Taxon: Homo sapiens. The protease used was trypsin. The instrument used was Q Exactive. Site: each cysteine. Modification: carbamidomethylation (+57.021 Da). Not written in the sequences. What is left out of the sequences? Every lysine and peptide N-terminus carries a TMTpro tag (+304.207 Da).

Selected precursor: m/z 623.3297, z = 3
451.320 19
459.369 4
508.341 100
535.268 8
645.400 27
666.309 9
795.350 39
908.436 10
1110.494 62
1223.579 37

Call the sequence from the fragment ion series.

With a charge of 3+, the precursor at m/z 623.3297 amounts to 1866.967 Da as a neutral molecule.

y ladder (C-terminus first), start = water + proton (19.018):
y1 451.320: +432.302 = K(+304.21)
y2 508.341: +57.021 = G
y3 645.400: +137.059 = H
Mass difference, last y ion to MH+: 1222.57 = a gap of unknown composition

Beginning at a proton (1.007), read the b ions from the N-terminus:
b2 535.268: +534.261 = a gap consistent with D + D, after taking off the terminal +304.21
b3 666.309: +131.041 = M
b4 795.350: +129.041 = E
b5 908.436: +113.086 = L/I
b7 1110.494: +202.058 = perhaps A + M, or D + S (order unknown)
b8 1223.579: +113.085 = L/I
From the final b ion to the whole peptide (MH+ minus water): 626.38 = a gap of unknown composition

Result: (534.261 Da)MEL(202.058 Da)LHGK, incomplete where a mass is shown. L = Leu or Ile.

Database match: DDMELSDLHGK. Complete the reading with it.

The gap of 534.261 is [TMTpro]-DD, calculated 534.261.
The gap of 202.058 is SD, calculated 202.059.
The peptide's calculated mass is 1866.964 Da.

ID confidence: 0.99
Assigned peaks: 451.320 y1 | 508.341 y2 | 535.268 b2 | 645.400 y3 | 666.309 b3 | 795.350 b4 | 908.436 b5 | 1110.494 b7 | 1223.579 b8